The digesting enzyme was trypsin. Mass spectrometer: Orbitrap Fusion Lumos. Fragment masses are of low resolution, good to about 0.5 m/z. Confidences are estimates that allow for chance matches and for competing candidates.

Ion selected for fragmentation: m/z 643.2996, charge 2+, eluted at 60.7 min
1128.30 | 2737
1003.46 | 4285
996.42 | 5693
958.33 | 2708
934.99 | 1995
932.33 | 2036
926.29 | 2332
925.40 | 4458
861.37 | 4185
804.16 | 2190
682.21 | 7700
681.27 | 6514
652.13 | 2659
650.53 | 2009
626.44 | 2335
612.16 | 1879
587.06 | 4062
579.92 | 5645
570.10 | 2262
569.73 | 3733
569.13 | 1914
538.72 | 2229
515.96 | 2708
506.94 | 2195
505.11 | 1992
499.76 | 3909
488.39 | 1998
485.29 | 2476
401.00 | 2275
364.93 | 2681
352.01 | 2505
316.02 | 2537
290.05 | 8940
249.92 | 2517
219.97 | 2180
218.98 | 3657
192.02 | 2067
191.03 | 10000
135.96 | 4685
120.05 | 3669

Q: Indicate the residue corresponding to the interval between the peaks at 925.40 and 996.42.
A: Observed 71.02, residue mass 71.04, matched to alanine (A).

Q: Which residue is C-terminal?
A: K, lysine.

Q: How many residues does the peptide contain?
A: 13 residues.

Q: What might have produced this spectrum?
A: AFAAGADIGM(ox)M(ox)AK
Match probability: 99%
Other possibilities: nothing close

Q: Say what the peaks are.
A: imm F = 120.05, a2 = 191.03, b2 = 218.98, b3 = 290.05, y3 = 364.93, y5 = 569.13, y6 = 682.21, y9 = 925.40, y9 isotope = 926.29, y10 = 996.42

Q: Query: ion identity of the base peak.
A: Ion: a2. m/z: 191.03. Corresponds to the first 2 residues (AF), charge 1+, minus CO.

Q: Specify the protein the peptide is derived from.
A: enoyl-CoA hydratase (H16_A3307, Q0K6J5), residues 60 to 72.

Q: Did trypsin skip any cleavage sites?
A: Count: 0.

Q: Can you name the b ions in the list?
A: b2 and b3.